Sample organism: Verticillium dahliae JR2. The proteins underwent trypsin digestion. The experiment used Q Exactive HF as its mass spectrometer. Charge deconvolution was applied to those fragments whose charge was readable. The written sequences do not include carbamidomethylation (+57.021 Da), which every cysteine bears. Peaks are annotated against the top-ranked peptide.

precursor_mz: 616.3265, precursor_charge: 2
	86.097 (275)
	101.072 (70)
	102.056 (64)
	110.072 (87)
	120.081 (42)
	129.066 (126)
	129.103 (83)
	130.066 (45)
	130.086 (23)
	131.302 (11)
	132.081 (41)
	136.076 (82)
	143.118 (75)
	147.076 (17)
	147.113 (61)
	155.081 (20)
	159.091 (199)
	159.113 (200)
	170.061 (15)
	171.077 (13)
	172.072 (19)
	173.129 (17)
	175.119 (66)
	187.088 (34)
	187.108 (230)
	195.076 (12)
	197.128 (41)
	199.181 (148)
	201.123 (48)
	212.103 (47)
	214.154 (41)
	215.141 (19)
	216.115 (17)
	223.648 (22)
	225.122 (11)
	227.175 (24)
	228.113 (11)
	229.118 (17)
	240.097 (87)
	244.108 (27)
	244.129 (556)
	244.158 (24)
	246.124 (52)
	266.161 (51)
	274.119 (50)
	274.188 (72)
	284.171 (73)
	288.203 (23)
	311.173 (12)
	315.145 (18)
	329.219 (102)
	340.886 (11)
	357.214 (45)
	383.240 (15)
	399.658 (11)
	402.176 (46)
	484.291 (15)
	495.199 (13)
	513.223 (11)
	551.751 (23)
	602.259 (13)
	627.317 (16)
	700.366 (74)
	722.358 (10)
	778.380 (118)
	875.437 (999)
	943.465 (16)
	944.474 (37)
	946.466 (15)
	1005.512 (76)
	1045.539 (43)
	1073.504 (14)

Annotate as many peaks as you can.
175.119: y1 | 274.188: y2 | 778.380: y8 | 875.437: y9 | 1045.539: y11 | 187.108: b2 | 244.129: b3 | 357.214: b4 | 159.113: a2 | 329.219: a4 | 155.081: internal-PG | 172.072: internal-GGG | 201.123: internal-EV-CO | 212.103: internal-PGG | 229.118: internal-EV | 86.097: imm. L/I | 102.056: imm. E | 120.081: imm. F

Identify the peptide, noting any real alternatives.
1. SVGLPGGGGFEVR, 98%

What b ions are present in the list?
b2, b3 and b4.

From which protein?
alcohol dehydrogenase (NADP(+)) (BJF96_g9939, A0AA44W8G8), residues 273 to 285; it is shared, with other genes numbering 1.